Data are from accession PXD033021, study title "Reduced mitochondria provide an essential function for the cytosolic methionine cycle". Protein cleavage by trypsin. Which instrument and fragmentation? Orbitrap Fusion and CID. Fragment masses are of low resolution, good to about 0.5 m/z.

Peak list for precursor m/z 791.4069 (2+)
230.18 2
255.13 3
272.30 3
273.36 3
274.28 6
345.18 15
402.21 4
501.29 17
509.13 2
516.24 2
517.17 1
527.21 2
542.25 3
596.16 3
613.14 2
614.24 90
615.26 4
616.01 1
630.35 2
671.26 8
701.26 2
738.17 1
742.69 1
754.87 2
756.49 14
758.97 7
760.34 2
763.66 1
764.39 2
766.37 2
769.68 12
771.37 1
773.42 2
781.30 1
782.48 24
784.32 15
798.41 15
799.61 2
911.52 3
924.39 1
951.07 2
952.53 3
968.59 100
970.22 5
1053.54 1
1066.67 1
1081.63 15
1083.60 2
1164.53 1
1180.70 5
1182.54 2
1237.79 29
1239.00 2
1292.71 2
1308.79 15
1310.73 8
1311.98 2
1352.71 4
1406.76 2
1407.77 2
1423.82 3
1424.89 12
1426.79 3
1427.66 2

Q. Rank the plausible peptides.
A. {"[TMT6plex]-DGPDGLPAETQPR": "firm, 99%"}

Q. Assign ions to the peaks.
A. y2 272.30, y4 501.29, y7 798.41, y8 911.52, y9 968.59, y10++ 542.25, y11 1180.70, y12 1237.79, b1 345.18, b2 402.21, b4 614.24, b5 671.26, b6 784.32, b8 952.53, b9 1081.63, b11 1310.73, y2-NH3 255.13, b4-H2O 596.16, a6 756.49, precursor-H2O++ 782.48, b4 M+1 615.26

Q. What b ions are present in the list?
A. b1, b2, b4, b5, b6, b8, b9 and b11.

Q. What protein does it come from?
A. WASH complex subunit CCDC53 (PAPYR_6348, A0ABQ8UI49), residues 228 to 240.

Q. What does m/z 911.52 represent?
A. What appears at m/z 911.52 is y8, namely the last 8 residues (LPAETQPR), charge 1+.

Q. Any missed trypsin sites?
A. Zero.